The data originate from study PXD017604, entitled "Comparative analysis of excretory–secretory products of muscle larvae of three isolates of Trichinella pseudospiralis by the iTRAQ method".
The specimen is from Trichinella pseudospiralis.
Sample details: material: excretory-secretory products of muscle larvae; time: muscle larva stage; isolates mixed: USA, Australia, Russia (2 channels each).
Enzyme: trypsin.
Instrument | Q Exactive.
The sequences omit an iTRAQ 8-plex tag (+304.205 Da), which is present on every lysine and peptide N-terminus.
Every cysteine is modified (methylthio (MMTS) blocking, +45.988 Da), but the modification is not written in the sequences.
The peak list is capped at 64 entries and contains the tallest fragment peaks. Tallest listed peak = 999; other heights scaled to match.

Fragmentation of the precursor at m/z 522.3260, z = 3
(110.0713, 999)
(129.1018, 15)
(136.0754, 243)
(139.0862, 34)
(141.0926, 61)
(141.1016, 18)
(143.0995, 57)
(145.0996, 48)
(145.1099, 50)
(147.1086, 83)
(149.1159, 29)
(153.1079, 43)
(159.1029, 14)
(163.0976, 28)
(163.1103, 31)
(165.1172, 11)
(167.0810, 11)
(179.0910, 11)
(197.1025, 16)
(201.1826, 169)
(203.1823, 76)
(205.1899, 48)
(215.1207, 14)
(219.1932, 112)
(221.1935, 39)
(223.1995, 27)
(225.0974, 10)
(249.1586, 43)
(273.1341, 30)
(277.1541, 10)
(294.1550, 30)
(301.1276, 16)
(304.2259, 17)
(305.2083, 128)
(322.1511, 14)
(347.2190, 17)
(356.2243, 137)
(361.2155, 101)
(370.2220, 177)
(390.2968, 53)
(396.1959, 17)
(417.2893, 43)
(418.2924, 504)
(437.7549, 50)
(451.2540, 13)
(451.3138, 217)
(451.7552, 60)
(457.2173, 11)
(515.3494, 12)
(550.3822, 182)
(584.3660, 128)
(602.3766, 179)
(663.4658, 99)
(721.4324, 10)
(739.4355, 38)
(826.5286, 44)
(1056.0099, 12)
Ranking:
* IPSHYIVK [high, 99%]
Modifications: only the fixed ones; Elemental formula: C60[13C]14H121N17[15N]2O17; Calculated mass: 1563.9598 Da; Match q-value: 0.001; Source protein: Transthyretin-like protein 46 (ttr-46, A0A0V1FSB9); Protein positions: 106-113; Order not fixed by the main ion series: none
Peaks accounted for:
mz,ion
110.07,immonium H
136.08,immonium Y
197.10,int(SH-CO)
225.10,int(SH)
249.16,int(YI-CO)
273.13,int(HY-CO)
277.15,int(YI)
301.13,int(HY)
305.21,intact tag
322.15,int(PSH)
361.22,b4-H2O^2+
370.22,b4^2+
390.30,a1
418.29,b1
451.31,y1
451.76,b5^2+
515.35,b2
550.38,y2
584.37,b3-H2O
602.38,b3
663.47,y3
721.43,b4-H2O
739.44,b4
826.53,y4